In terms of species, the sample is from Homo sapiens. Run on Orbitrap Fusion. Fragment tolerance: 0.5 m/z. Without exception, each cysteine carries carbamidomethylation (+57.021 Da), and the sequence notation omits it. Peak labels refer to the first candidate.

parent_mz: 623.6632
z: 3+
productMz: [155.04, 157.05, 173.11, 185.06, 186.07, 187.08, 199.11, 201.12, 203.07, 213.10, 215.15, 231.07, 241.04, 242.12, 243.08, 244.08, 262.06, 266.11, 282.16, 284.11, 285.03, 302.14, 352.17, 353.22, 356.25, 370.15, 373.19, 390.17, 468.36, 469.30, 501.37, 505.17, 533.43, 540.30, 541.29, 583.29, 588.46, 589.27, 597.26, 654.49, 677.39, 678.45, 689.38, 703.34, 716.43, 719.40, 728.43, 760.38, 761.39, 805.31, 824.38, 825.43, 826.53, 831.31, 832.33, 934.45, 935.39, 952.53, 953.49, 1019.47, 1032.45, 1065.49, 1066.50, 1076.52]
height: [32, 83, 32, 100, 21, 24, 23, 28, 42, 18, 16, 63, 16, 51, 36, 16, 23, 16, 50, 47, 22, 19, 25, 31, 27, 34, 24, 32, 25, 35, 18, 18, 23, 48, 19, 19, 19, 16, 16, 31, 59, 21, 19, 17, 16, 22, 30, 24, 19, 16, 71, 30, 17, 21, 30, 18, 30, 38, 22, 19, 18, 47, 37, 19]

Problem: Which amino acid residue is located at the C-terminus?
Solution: Lysine (K).

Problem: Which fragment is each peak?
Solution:
155.04 y(1)
157.05 a(2)
185.06 b(2)
242.12 y(2)
352.17 y(3)-H2O
370.15 y(3)
469.30 y(4)
533.43 y(9)++
540.30 y(5)
541.29 y(5) M+1
597.26 y(10)++ or b(10)++
654.49 y(11)++
677.39 y(6)
678.45 y(6) M+1
824.38 y(7)
825.43 y(7) M+1
934.45 y(8)-H2O
952.53 y(8)
953.49 y(8) M+1
1065.49 y(9)
1066.50 y(9) M+1

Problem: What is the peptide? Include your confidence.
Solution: IATEFNQLQFHAVQSK(+8.01)
Probability correct: 99%